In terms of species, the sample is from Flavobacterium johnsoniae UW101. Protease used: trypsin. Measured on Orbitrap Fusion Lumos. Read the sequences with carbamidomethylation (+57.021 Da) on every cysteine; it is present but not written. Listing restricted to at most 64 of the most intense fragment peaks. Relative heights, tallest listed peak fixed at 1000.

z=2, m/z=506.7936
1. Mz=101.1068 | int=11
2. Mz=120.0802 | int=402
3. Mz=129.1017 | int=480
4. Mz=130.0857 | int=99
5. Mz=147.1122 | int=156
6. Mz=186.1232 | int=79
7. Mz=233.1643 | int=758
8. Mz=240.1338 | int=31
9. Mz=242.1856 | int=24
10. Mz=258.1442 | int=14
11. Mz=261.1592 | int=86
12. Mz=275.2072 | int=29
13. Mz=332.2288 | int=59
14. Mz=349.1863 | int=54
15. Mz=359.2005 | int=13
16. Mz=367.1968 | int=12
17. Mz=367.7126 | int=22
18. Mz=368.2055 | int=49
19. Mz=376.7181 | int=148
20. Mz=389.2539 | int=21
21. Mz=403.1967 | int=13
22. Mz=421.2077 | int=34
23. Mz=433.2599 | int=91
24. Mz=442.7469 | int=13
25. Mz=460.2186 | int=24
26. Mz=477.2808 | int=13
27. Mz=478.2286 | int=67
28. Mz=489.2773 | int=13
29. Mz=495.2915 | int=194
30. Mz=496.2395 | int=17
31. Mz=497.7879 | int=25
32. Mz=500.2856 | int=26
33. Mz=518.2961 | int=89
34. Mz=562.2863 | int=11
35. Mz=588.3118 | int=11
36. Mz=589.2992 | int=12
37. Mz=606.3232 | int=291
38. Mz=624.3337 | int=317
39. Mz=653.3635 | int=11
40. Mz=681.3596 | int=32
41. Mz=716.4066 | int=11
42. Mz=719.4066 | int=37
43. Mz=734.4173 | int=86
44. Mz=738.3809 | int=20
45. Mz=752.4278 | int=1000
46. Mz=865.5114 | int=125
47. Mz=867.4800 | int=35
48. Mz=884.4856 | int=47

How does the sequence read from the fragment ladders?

Precursor m/z 506.7936, charge 2+, neutral mass 1011.573 Da.

Beginning at water plus a proton (19.018), read the y ions from the C-terminus:
y1 147.1122: +128.0944 = K
y2 275.2072: +128.0950 = K
y3 332.2288: +57.0216 = G
y4 495.2915: +163.0627 = Y
y5 624.3337: +129.0422 = E
y6 752.4278: +128.0941 = K
y7 865.5114: +113.0836 = L/I
Gap between the last y ion and the whole peptide (MH+): 147.07 = F

b ladder (N-terminus first), start = proton (1.007):
b2 261.1592: +260.1519 = a gap that could be F + L/I
b3 389.2539: +128.0947 = K
b4 518.2961: +129.0422 = E
b5 681.3596: +163.0635 = Y
b6 738.3809: +57.0213 = G
From the final b ion to the whole peptide (MH+ minus water): 256.19 = a gap consistent with K + K

Match = FIKEYGKK, mass (calc.) = 1011.575 Da. The mass differences alone cannot distinguish L from I.

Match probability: 99%
Ion assignments: 101.1068 [immonium K], 120.0802 [immonium F], 129.1017 [y1-H2O], 130.0857 [y1-NH3], 147.1122 [y1], 186.1232 [int GK], 233.1643 [a2], 240.1338 [int KE-H2O], 242.1856 [int IK], 258.1442 [int KE], 261.1592 [b2], 275.2072 [y2], 332.2288 [y3], 349.1863 [int YGK], 367.7126 [y6-H2O 2+], 368.2055 [y6-NH3 2+], 376.7181 [y6 2+], 389.2539 [b3], 403.1967 [int KEY-H2O], 421.2077 [int KEY], 433.2599 [y7 2+], 477.2808 [y4-H2O], 478.2286 [int KEYG], 495.2915 [y4], 497.7879 [prec-H2O 2+], 500.2856 [b4-H2O], 518.2961 [b4], 606.3232 [y5-H2O], 624.3337 [y5], 653.3635 [a5], 681.3596 [b5], 734.4173 [y6-H2O], 738.3809 [b6], 752.4278 [y6], 865.5114 [y7]